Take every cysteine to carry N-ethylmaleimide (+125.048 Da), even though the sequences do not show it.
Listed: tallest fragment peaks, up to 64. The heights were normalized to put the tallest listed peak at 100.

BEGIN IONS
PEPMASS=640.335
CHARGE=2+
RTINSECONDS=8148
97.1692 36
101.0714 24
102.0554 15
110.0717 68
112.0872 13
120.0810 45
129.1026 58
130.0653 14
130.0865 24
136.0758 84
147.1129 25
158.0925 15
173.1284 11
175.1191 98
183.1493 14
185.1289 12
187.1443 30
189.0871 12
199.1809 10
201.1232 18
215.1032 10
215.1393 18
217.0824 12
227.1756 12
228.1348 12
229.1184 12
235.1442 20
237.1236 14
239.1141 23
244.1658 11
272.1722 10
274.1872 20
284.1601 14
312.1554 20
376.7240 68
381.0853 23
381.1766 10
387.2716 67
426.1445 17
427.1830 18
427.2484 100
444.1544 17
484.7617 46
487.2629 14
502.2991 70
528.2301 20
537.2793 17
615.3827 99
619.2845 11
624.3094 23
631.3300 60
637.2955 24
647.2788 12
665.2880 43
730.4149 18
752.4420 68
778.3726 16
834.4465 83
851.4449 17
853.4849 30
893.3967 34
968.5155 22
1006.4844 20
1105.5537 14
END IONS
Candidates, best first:
1) [Gln->pyro-Glu]-QSIDTHLDLVR, probability 99%
Elemental formula: C55H90N16O19
Calculated monoisotopic mass: 1278.6568 Da
Share of listed intensity explained: 63%
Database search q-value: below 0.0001
Neutral mass: 1278.655 Da
Order taken from the database: Q1-I3
Peaks accounted for: Q immonium at 101.07 | H immonium at 110.07 | R-17 immonium at 112.09 | y1-17 at 158.09 | SI-28 internal at 173.13 | y1 at 175.12 | DT-28 internal at 189.09 | SI internal at 201.12 | DT internal at 217.08 | ID internal at 229.12 | TH internal at 239.11 | y2 at 274.19 | a3 at 284.16 | b3 at 312.16 | y6(2+) at 376.72 | b7-17(2+) at 381.18 | y3 at 387.27 | b4 at 427.18 | y7(2+) at 427.25 | y8(2+) at 484.76 | y4 at 502.30 | b5 at 528.23 | y5 at 615.38 | p-18(2+) at 631.33 | a6 at 637.30 | b6-18 at 647.28 | b6 at 665.29 | y6 at 752.44 | b7 at 778.37 | y7 at 853.48 | b8 at 893.40 | y8 at 968.52 | b9 at 1006.48 | b10 at 1105.55

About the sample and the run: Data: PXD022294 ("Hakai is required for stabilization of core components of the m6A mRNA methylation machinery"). organism=Drosophila melanogaster. Experimental condition: strain: S2R+; material: cells; genotype: control knockdown (lacZ dsRNA). Proteolysis: trypsin. The instrument was Q Exactive Plus, and the fragmentation method was HCD.